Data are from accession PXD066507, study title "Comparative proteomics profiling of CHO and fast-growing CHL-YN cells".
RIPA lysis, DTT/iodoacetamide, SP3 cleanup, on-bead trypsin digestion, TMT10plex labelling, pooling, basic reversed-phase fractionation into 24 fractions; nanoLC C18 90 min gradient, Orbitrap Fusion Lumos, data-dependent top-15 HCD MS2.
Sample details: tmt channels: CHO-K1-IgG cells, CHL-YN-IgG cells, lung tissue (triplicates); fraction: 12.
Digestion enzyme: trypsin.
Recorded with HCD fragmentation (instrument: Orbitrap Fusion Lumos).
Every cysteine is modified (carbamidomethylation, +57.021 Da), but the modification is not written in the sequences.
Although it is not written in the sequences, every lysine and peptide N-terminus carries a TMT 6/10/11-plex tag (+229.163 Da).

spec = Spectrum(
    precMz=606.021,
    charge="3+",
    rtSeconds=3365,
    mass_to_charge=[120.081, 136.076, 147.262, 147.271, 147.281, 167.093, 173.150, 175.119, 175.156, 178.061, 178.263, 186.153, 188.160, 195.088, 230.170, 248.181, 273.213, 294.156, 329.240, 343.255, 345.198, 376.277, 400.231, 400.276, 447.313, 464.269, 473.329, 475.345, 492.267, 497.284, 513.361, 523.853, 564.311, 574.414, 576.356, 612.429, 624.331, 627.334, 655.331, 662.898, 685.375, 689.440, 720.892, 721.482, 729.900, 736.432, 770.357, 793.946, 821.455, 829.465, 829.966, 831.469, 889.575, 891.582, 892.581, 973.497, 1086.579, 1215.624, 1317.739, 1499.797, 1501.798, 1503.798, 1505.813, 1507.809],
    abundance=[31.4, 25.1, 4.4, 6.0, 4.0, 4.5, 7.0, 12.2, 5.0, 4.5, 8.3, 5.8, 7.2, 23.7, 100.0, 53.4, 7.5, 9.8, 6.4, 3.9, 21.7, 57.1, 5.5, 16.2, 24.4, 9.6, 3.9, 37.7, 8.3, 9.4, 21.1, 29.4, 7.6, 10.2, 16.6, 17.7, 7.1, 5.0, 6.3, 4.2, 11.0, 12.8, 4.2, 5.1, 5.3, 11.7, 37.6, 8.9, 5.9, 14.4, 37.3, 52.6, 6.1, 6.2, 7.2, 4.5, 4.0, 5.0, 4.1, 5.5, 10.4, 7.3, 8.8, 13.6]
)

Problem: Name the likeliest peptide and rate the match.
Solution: DFYDKIEAK
Chance of being right: 0.99

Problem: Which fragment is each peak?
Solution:
120.081  imm F
136.076  imm Y
230.170  tag ion
345.198  b1
376.277  y1
447.313  y2
464.269  a2
492.267  b2
523.853  y5^2
564.311  b5^2
576.356  y3
627.334  a3
655.331  b3
662.898  y7^2
685.375  b7^2
689.440  y4
720.892  b8^2
736.432  y8^2
770.357  b4